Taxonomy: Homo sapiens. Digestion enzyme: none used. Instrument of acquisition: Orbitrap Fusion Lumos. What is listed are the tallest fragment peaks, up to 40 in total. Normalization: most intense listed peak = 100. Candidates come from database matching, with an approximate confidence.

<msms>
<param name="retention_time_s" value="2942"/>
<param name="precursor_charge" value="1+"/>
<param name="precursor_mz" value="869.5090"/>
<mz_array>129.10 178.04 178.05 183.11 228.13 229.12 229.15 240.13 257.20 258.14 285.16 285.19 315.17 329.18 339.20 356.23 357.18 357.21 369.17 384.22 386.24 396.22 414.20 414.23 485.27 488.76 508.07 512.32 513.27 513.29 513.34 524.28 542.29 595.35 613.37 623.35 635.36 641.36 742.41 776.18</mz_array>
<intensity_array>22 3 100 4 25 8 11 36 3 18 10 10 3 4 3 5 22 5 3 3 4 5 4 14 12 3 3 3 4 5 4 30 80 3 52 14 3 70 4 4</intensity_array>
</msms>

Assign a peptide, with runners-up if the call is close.
GAVEKGVPL (0.98)

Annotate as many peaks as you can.
228.13 -> b3; 229.12 -> internal VE; 229.15 -> y2; 240.13 -> internal EK-H2O; 258.14 -> internal EK; 285.19 -> internal KGV; 315.17 -> internal EKG; 329.18 -> a4; 339.20 -> internal VEK-H2O; 357.18 -> b4; 357.21 -> internal VEK; 414.23 -> internal VEKG; 485.27 -> b5; 513.34 -> y5; 524.28 -> b6-H2O; 542.29 -> b6; 613.37 -> a7; 623.35 -> b7-H2O; 641.36 -> b7

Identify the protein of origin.
Alpha-enolase (ENO1, P06733), residues 122 to 130.

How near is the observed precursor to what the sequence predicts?
Calculated m/z: 869.5091; error: -0.1 ppm.

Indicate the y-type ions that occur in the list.
y2 and y5.

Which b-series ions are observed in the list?
b3, b4, b5, b6 and b7.